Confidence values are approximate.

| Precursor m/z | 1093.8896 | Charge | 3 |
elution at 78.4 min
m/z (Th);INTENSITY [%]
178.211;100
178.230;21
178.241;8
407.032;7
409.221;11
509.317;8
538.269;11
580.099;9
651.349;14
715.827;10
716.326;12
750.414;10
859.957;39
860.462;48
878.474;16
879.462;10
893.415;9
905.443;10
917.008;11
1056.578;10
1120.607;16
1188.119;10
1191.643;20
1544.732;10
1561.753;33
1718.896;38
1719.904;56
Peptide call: SFASQQQKPEDTTIPSTELAK[GG]QVIEYAR 90%
Formula: C142H227N39O50
Precursor error: +1.5 ppm
Explained intensity: 65%
Cleavages seen: 9 of 27
Protein: 26S proteasome non-ATPase regulatory subunit 8 (PSMD8, P48556)
Position in protein: 317-344
Organism: Homo sapiens
Observed mass: 3278.647 Da
Order taken from the database: S1-K8, P9-I14, P15-L19, Y26-R28
Peak assignments:
409.221	y3
538.269	y4
651.349	y5
715.827	b13-18^2+
716.326	b13-17^2+
750.414	y6
859.957	y14^2+
860.462	y7-18
878.474	y7
905.443	b8
1120.607	y8
1188.119	y20^2+
1191.643	y9
1544.732	b14-17
1561.753	b14
1718.896	y14
1719.904	y14 isotope

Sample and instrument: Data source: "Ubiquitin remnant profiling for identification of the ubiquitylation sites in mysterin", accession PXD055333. organism=Homo sapiens. Digest: trypsin. Measured on Orbitrap Fusion Lumos (HCD).